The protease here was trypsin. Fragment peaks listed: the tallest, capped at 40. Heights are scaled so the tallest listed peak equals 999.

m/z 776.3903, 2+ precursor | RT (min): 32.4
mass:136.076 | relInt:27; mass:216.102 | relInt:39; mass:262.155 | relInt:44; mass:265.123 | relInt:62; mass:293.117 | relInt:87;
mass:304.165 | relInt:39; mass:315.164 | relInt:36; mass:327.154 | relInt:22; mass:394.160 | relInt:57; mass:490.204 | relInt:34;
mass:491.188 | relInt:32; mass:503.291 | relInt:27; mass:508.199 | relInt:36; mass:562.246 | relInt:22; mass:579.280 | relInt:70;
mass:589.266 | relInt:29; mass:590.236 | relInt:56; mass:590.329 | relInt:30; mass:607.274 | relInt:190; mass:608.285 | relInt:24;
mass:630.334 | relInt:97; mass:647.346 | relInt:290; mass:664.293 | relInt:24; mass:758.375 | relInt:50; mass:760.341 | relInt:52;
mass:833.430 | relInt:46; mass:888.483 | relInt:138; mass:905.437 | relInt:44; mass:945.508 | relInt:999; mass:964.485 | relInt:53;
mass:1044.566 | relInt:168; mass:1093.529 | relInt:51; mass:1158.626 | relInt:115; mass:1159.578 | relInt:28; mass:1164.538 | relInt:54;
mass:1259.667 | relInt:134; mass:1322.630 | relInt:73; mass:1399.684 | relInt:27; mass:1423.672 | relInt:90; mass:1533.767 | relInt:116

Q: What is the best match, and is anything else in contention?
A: YETNVGIQGSQLSR
Confidence in the match: very high, 99%
Also possible: none in contention

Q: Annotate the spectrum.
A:
y9: 945.508
y6: 647.346
b5: 607.274
y10: 1044.566
y8: 888.483
y12: 1259.667
y11: 1158.626
y12^2+: 630.334
b2: 293.117
a5: 579.280
a2: 265.123
b3: 394.160
b5-NH3: 590.236
b7-NH3: 760.341
y7-NH3: 758.375
y2: 262.155
b8: 905.437
int. TNV: 315.164
b4: 508.199
y5: 590.329
b5-H2O: 589.266
imm(Y): 136.076
y4: 503.291
b6: 664.293

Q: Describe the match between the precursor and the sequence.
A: The calculated value is m/z 776.3917, and the resulting error is -1.8 ppm.

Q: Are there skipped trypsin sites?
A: No site was missed.

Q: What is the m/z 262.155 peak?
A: The ion at m/z 262.155 is y2, corresponding to the last 2 residues (SR), charge 1+.

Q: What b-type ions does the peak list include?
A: b2, b3, b4, b5, b6 and b8.